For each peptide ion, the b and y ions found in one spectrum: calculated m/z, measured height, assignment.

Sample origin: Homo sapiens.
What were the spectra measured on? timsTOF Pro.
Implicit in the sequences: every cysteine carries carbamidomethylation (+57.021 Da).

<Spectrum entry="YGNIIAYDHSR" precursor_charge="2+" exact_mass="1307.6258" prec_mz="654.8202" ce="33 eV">
<mz_array>335.135 448.219 514.237 561.303 677.300 748.337 861.421 1145.570</mz_array>
<intensity_array>36.1 65.6 34.4 70.5 100.0 14.8 47.5 16.4</intensity_array>
<label>"b3" "b4" "y4" "b5" "y5" "y6" "y7" "y10"</label>
</Spectrum>

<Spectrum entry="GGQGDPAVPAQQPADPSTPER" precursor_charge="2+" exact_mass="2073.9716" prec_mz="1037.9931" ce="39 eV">
<mz_array>401.214 583.247 682.315 686.347 1393.671 1573.724</mz_array>
<intensity_array>91.5 74.5 100.0 42.6 40.4 80.9</intensity_array>
<label>"y3" "b7" "b8" "y6" "y13" "b17"</label>
</Spectrum>

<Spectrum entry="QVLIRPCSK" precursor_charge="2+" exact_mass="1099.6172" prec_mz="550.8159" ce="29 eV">
<mz_array>228.134 341.218 491.228 610.404 647.329 760.413 867.487 873.497 954.519 972.566</mz_array>
<intensity_array>38.9 50.3 69.1 26.9 13.1 17.7 20.0 100.0 21.1 11.4</intensity_array>
<label>"b2" "b3" "y4" "b5" "y5" "y6" "b7" "y7" "b8" "y8"</label>
</Spectrum>

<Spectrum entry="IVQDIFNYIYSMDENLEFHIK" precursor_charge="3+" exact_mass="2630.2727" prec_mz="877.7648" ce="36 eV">
<mz_array>341.218 397.256 456.245 544.324 569.329 572.785 673.367 716.398 763.353 786.451 819.895 830.441 900.494 901.427 958.448 1029.536 1031.983 1088.525 1106.588 1144.563 1146.038 1210.067 1259.602 1275.604 1362.636 1525.699 1638.783</mz_array>
<intensity_array>20.7 8.6 62.1 44.8 28.4 9.5 33.6 34.5 33.6 40.5 93.1 31.0 33.6 44.0 59.5 25.9 74.1 27.6 24.1 56.1 48.3 100.0 56.9 22.4 17.2 19.0 19.0</intensity_array>
<label>"b3" "y3" "b4" "y4" "b5" "y9^2" "y5" "b6" "y12^2" "y6" "y13^2" "b7" "y7" "y14^2" "y15^2" "y8" "y16^2" "y17^2" "b9" "y9" "y18^2" "y19^2" "y20^2" "y10" "y11" "y12" "y13"</label>
</Spectrum>

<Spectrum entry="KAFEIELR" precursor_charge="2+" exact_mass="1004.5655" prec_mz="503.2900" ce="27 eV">
<mz_array>347.208 417.246 530.330 659.372 718.377 806.441 877.478</mz_array>
<intensity_array>23.4 46.8 100.0 55.3 12.8 64.9 61.7</intensity_array>
<label>"b3" "y3" "y4" "y5" "b6" "y6" "y7"</label>
</Spectrum>